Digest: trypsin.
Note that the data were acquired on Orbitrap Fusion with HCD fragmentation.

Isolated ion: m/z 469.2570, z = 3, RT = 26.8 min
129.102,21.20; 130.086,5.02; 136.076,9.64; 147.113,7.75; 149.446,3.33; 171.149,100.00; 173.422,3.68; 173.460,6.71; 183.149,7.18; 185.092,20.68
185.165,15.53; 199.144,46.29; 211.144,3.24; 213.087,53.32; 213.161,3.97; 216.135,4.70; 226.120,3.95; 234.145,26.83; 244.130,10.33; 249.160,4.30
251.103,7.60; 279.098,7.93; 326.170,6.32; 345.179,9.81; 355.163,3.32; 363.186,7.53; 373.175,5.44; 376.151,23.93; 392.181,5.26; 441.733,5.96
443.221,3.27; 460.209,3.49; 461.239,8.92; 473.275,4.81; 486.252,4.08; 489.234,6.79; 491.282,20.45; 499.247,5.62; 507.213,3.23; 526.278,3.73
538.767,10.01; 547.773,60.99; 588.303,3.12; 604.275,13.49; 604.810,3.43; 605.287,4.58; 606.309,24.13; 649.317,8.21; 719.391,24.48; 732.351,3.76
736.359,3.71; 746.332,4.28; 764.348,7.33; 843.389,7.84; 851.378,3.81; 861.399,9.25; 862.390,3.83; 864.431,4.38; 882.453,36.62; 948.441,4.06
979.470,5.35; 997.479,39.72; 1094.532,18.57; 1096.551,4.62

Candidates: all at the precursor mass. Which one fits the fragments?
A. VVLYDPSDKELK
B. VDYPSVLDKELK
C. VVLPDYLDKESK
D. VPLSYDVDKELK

Choice C, VVLPDYLDKESK.

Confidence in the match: 99%
Peak annotations:
| m/z | ion |
|---|---|
| 171.149 | a2 |
| 547.773 | y9²⁺ |
| 213.087 | int(PD) |
| 199.144 | b2 |
| 997.479 | y8 |
| 882.453 | y7 |
| 234.145 | y2 |
| 719.391 | y6 |
| 606.309 | y5 |
| 376.151 | int(PDY) |
| 129.102 | y1-H2O |
| 185.092 | int(PD-CO) |
| 491.282 | y4 |
| 1094.532 | y9 |
| 185.165 | int(VL-CO) |
| 244.130 | int(DK) |
| 538.767 | y9-H2O²⁺ |
| 345.179 | y3-H2O |
| 136.076 | immonium Y |
| 279.098 | int(DY) |
| 147.113 | y1 |
| 251.103 | int(DY-CO) |
| 363.186 | y3 |
| 183.149 | int(LP-CO) |
| 489.234 | int(LPDY) |
| 326.170 | int(LPD) |
| 441.733 | y7²⁺ |
| 499.247 | y8²⁺ |
| 979.470 | y8-H2O |
| 392.181 | int(DYL) |
| 130.086 | y1-NH3 |
| 473.275 | y4-H2O |
| 216.135 | y2-H2O |
| 486.252 | int(LDKE) |
| 213.161 | int(VL) |
| 732.351 | int(PDYLDK) |
| 211.144 | int(LP) |
| 588.303 | y5-H2O |